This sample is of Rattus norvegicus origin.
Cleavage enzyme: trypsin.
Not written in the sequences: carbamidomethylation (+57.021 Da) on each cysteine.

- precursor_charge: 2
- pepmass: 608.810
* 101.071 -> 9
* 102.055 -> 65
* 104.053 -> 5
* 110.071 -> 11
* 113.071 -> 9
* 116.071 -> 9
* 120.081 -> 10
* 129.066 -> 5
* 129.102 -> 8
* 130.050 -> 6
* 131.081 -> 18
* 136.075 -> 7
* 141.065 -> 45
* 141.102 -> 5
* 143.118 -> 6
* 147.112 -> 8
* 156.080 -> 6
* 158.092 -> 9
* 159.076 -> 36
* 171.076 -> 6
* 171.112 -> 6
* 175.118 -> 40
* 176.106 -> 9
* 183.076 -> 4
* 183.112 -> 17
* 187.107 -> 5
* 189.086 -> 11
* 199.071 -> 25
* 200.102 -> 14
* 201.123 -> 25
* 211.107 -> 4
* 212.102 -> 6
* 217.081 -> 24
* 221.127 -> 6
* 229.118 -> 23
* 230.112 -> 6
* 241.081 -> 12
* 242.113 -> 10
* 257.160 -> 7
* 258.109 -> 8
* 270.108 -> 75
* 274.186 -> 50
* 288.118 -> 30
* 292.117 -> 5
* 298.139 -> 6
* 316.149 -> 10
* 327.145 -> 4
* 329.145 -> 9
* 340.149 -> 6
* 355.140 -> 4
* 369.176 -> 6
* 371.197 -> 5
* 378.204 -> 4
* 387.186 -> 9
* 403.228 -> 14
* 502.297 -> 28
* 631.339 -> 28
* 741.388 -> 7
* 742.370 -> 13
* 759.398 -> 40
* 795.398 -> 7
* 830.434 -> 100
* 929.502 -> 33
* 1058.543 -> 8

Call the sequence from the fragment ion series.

Precursor (2+) at m/z 608.810: neutral mass 1215.605 Da.

The y ions, taken from the C-terminus, build up from water plus a proton (19.018):
y1 175.118: +156.100 = R
y2 274.186: +99.068 = V
y3 403.228: +129.042 = E
y4 502.297: +99.069 = V
y5 631.339: +129.042 = E
y6 759.398: +128.059 = Q
y7 830.434: +71.036 = A
y8 929.502: +99.068 = V
y9 1058.543: +129.041 = E
Difference between MH+ and the last y ion: 158.07 = a gap, perhaps A + S, or G + T

Starting from a proton (1.007), the b series reads from the N-terminus:
b2 159.076: +158.069 = a gap, perhaps A + S, or G + T
b3 288.118: +129.042 = E
b4 387.186: +99.068 = V

So far the sequence reads <158.069>EVAQEVEVR, with masses in place of the unread parts.

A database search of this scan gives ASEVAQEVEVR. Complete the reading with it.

158.069: AS, 158.069 by calculation
Its calculated mass is 1215.610 Da, and the precursor gives 1215.605.

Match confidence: secure, 99%
Labelled peaks: 175.12 = y1 | 274.19 = y2 | 403.23 = y3 | 502.30 = y4 | 631.34 = y5 | 759.40 = y6 | 830.43 = y7 | 929.50 = y8 | 1058.54 = y9 | 159.08 = b2 | 288.12 = b3 | 387.19 = b4 | 158.09 = y1-17 | 257.16 = y2-17 | 741.39 = y6-18 | 742.37 = y6-17 | 371.20 = y6-18^2+ | 141.07 = b2-18 | 270.11 = b3-18 | 369.18 = b4-18 | 131.08 = a2 | 143.12 = internal-VA-28 | 171.11 = internal-VA | 189.09 = internal-SE-28 | 199.07 = internal-SE-18 | 200.10 = internal-AQ | 201.12 = internal-EV-28 | 211.11 = internal-EV-18 | 217.08 = internal-SE | 229.12 = internal-EV | 230.11 = internal-QE-28 | 258.11 = internal-QE | 298.14 = internal-SEV-18 | 316.15 = internal-SEV | 329.15 = internal-AQE | 101.07 = immonium Q | 102.06 = immonium E